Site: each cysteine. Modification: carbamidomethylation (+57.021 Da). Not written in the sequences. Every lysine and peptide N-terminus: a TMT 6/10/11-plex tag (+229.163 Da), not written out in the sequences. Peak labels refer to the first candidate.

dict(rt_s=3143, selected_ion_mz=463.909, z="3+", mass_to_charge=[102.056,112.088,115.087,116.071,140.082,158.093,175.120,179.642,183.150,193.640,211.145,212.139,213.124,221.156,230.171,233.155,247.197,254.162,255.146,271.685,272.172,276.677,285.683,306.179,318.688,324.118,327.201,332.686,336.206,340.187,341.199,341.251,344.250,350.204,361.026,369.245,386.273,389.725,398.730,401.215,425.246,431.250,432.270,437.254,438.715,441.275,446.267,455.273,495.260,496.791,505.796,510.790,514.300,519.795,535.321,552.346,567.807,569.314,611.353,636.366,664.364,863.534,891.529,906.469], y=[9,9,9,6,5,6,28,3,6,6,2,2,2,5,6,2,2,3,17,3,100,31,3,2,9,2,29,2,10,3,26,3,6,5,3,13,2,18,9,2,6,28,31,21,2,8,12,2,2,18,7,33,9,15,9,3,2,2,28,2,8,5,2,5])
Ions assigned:
y1 +R 175.120
y2 +P 272.172
y3 +E 401.215
y4 +L 514.300
y5 +P 611.353
y5++ 306.179
b1 +R 386.273
b1++ 193.640
b5++ 438.715
b6++ +L 495.260
y1-NH3 158.093
y2-H2O 254.162
y2-NH3 255.146
y8-H3PO4 906.469
b3-H3PO4 552.346
b3-H3PO4++ 276.677
b4-H3PO4++ 341.199
b5-H3PO4++ 389.725
b6-H3PO4 891.529
b6-H3PO4++ 446.267
b7-H3PO4++ 510.790
prec-H3PO4+++ 431.250
int PL-CO 183.150
int PL 211.145
int EPL 340.187
imm E 102.056
imm R-NH3 112.088
whole tag 230.171
Best candidate: RPS[Phospho]EPLEPR
Confidence: near certain
Molecular formula: C54[13C]4H98N16[15N]O20P; Calculated mass: 1388.7016 Da; Share of listed intensity explained: 60%; Cleavages seen: 6 of 8; Neutral mass: 1388.705 Da; Residues whose order the peaks leave open: P2-E4

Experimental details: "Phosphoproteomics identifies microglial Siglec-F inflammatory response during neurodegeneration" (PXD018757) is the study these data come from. Sample source (organism): Mus musculus. Enzyme used for proteolysis: trypsin. The experiment used HCD for fragmentation.